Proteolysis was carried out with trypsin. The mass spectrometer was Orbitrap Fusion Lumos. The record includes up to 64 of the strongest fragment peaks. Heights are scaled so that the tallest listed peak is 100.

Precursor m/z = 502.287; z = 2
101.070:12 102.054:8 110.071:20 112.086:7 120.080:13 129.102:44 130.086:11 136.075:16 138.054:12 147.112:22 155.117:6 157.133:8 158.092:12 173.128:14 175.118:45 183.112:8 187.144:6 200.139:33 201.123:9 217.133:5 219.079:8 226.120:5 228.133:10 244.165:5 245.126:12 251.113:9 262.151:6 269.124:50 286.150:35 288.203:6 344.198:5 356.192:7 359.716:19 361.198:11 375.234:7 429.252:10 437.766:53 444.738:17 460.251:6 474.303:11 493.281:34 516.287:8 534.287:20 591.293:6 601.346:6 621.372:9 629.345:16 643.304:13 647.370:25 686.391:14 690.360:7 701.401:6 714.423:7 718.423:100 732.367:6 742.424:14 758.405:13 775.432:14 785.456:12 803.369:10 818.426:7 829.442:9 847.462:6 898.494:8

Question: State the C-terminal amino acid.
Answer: Arginine, R.

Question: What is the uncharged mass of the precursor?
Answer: (m/z − 1.00728) × 2 = 1002.559 Da.

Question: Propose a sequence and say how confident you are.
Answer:
  ERPFVLSR (confidence 0.99)

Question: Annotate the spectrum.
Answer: a1 at 102.054; imm. R-NH3 at 112.086; imm. F at 120.080; y1-NH3 at 158.092; int LS-CO at 173.128; y1 at 175.118; int LS-H2O at 183.112; int LS at 201.123; y2-NH3 at 245.126; y2 at 262.151; b2-NH3 at 269.124; b2 at 286.150; int PFV at 344.198; y6(2+) at 359.716; y3 at 375.234; y7-NH3(2+) at 429.252; y7(2+) at 437.766; y4 at 474.303; precursor-H2O(2+) at 493.281; a5 at 601.346; y5 at 621.372; b5 at 629.345; y6-NH3 at 701.401; a6 at 714.423; y6 at 718.423; b6 at 742.424

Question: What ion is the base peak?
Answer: m/z 718.423 is assigned as y6, that is, the last 6 residues (PFVLSR), charge 1+.

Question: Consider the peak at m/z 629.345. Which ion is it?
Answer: The m/z 629.345 peak is b5, meaning the first 5 residues (ERPFV), charge 1+.

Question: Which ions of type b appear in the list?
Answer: b2, b5 and b6.

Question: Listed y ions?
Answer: y1, y2, y3, y4, y5, y6 and y7.